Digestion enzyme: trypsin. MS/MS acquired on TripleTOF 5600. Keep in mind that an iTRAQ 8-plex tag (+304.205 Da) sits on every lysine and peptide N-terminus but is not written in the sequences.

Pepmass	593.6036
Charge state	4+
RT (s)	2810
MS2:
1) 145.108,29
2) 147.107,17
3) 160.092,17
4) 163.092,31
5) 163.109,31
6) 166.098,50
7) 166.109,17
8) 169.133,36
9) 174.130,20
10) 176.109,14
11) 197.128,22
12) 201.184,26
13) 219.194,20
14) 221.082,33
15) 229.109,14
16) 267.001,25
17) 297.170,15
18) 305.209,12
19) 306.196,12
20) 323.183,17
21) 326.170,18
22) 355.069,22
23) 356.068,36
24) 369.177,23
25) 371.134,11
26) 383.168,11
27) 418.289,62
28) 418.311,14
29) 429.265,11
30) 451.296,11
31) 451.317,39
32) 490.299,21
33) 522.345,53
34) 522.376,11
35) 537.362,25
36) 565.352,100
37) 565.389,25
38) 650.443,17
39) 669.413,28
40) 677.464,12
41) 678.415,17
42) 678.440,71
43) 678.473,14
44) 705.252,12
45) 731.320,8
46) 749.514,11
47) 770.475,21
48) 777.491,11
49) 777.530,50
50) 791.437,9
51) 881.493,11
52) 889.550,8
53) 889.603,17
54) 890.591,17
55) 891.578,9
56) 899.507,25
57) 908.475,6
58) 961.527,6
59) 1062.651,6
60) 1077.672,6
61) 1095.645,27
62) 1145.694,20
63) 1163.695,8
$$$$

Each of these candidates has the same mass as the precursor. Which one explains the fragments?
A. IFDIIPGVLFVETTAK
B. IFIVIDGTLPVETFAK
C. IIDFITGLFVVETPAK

Choose B, IFIVIDGTLPVETFAK.

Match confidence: 99%
Explained peaks: 305.209 -> whole tag | 326.170 -> internal PVE | 418.289 -> b1 | 451.317 -> y1 | 522.345 -> y2 | 537.362 -> a2 | 565.352 -> b2 | 650.443 -> a3 | 669.413 -> y3 | 678.440 -> b3 | 749.514 -> a4 | 770.475 -> y4 | 777.530 -> b4 | 881.493 -> y5-H2O | 890.591 -> b5 | 899.507 -> y5 | 1062.651 -> b7 | 1095.645 -> y7 | 1145.694 -> b8-H2O | 1163.695 -> b8